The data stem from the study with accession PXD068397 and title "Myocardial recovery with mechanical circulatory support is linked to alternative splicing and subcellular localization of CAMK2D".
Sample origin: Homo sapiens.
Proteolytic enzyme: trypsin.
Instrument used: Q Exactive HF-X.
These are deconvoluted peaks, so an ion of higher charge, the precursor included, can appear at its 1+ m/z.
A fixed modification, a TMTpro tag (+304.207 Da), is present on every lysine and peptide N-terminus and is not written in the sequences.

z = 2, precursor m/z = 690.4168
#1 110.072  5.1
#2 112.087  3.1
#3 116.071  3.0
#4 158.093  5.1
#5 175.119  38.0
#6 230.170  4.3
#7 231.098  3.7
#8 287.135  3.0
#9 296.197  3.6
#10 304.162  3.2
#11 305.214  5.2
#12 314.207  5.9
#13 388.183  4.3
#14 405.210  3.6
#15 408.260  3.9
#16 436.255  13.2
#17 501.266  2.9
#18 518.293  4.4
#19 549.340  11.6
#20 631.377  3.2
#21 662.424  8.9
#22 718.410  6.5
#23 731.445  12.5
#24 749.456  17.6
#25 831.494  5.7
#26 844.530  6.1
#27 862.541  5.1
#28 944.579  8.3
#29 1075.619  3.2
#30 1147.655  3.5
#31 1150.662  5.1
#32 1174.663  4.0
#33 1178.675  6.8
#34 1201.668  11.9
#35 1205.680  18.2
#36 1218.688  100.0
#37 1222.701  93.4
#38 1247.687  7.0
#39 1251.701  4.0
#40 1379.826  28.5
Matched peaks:
m/z 112.087: imm(R-NH3)
m/z 158.093: y1-NH3
m/z 175.119: y1
m/z 287.135: y2-NH3
m/z 296.197: internal LIS-H2O
m/z 304.162: y2
m/z 305.214: whole tag
m/z 314.207: internal LIS
m/z 388.183: y3-NH3
m/z 405.210: y3
m/z 408.260: a1
m/z 436.255: b1
m/z 501.266: y4-NH3
m/z 518.293: y4
m/z 549.340: b2
m/z 631.377: y5
m/z 662.424: b3
m/z 718.410: y6
m/z 731.445: b4-H2O
m/z 749.456: b4
m/z 831.494: y7
m/z 844.530: b5-H2O
m/z 862.541: b5
m/z 944.579: y8
m/z 1379.826: prec
Putative peptide: MLISILTER (confidence 99%)
Mods: only the fixed ones; Molecular formula: C55[13C]7H111N13[15N]2O17S; Precursor error: +0.9 ppm; Bond coverage: 8 of 8; Protein match: Annexin A3 (ANXA3, P12429); Organism: Homo sapiens; Neutral mass: 1378.819 Da